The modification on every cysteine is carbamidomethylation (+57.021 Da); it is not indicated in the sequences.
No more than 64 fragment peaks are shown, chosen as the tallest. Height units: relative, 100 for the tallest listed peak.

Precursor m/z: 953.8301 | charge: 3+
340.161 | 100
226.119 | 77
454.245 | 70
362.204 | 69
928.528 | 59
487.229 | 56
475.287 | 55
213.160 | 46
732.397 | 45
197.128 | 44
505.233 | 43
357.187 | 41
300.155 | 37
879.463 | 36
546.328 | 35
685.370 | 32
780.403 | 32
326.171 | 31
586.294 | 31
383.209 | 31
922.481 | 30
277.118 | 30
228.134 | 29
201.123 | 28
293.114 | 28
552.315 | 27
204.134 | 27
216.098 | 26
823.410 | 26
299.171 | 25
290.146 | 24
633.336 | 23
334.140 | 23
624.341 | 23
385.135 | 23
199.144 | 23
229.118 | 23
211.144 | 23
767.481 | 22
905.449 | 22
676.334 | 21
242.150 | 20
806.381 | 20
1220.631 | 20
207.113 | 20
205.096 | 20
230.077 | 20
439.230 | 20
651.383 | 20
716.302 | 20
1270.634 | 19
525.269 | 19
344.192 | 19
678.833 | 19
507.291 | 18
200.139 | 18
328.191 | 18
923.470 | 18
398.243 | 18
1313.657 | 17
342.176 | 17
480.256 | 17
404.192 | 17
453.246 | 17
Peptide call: [Carbamyl]-AIADKVSNWDNVVLAYEPVWAIGTGK
How sure: outside chance, 35%
Marked peaks: a2 (200.139) | y2 (204.134) | internal-GTG (216.098) | b2 (228.134) | internal-AIG (242.150) | b3 (299.171) | internal-IAD (300.155) | internal-EPV (326.171) | y4-H2O (344.192) | y4 (362.204) | internal-PVW (383.209) | internal-PVWA (454.245) | y5 (475.287) | internal-VSNW (487.229) | b5-NH3 (525.269) | y6 (546.328) | b6-NH3 (624.341) | b12²⁺ (678.833) | y7 (732.397) | y9 (928.528) | y11 (1220.631)

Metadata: Cleaved with trypsin. The fragments were produced by HCD.